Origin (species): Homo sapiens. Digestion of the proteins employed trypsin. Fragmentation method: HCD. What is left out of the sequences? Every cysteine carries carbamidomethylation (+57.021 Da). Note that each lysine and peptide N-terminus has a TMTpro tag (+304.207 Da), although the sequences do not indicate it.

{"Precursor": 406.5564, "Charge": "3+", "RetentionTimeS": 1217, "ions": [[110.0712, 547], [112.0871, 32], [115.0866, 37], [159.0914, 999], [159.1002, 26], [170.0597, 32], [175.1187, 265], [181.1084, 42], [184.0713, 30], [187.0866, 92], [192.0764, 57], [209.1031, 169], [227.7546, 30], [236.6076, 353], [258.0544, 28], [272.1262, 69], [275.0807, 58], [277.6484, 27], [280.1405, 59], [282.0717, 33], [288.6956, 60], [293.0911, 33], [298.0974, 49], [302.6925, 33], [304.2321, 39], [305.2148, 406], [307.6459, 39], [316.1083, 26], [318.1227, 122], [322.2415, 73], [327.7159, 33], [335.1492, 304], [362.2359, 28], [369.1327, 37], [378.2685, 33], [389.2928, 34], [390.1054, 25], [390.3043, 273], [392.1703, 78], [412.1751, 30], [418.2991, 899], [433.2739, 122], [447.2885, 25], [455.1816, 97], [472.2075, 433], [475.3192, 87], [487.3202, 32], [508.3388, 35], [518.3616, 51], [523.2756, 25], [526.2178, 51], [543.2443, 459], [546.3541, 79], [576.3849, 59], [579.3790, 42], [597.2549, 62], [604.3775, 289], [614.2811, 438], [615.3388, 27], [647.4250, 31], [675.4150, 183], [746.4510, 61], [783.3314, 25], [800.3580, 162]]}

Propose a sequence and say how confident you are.
LWAAHCR
ID confidence: 99%

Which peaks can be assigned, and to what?
159.0914: immonium W, 418.2991: b1, 110.0712: immonium H, 543.2443: y4, 614.2811: y5, 472.2075: y3, 305.2148: cleaved tag, 236.6076: y3++, 335.1492: y2, 604.3775: b2, 390.3043: a1, 175.1187: y1, 675.4150: b3, 209.1031: internal AH, 800.3580: y6, 318.1227: y2-NH3, 455.1816: y3-NH3, 392.1703: y6-NH3++, 272.1262: y4++, 597.2549: y5-NH3, 746.4510: b4, 576.3849: a2, 280.1405: internal AAH, 526.2178: y4-NH3, 298.0974: internal HC, 181.1084: internal AH-CO, 307.6459: y5++, 369.1327: internal AHC, 112.0871: immonium R-NH3, 647.4250: a3, 783.3314: y6-NH3